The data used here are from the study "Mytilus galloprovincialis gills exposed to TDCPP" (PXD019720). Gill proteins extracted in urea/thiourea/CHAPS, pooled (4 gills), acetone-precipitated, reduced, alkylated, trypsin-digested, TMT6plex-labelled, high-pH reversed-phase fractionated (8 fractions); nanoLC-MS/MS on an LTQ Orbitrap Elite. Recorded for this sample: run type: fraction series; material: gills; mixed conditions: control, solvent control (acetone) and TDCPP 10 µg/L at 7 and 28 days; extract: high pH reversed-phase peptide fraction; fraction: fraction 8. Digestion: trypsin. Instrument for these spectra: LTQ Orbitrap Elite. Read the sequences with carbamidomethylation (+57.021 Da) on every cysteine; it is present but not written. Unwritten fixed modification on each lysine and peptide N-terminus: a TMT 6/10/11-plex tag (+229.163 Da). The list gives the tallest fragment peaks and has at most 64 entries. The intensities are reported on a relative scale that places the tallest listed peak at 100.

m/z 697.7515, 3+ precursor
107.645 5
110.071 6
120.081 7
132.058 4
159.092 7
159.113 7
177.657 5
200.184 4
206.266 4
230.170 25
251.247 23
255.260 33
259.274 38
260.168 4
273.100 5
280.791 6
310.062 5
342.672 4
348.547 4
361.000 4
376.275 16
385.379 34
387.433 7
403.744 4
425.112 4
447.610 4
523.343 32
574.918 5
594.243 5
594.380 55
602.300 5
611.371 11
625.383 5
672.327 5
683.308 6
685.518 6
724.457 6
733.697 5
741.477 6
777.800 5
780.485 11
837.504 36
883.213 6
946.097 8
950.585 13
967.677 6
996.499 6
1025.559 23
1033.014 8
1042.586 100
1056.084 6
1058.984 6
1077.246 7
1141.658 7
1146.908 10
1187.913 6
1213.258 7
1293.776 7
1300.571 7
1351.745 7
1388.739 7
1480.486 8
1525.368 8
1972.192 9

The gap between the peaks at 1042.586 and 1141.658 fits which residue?
Delta = 99.072; match: valine (V) (residue mass 99.068).

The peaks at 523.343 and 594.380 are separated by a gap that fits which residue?
The step is 71.037; alanine (A) has residue mass 71.037 and matches it.

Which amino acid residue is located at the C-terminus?
It is lysine (K).

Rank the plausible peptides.
RLELWDVLGSVAFK - 99%

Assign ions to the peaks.
y1 = 376.275; y2 = 523.343; y3 = 594.380; y5 = 780.485; y6 = 837.504; y7 = 950.585; b4 = 741.477; b6 = 1042.586; b7 = 1141.658; b3-NH3 = 611.371; b4-NH3 = 724.457; b6-NH3 = 1025.559; imm(F) = 120.081; imm(W) = 159.092; intact tag = 230.170

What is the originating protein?
VWFA domain-containing protein (MGAL_10B018349, A0A8B6BZC7), residues 438 to 451.

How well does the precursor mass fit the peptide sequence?
Compared with the calculated m/z (697.7504), the error amounts to +1.6 ppm.

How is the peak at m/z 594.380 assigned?
It is y3 at m/z 594.380: the last 3 residues (AFK), charge 1+.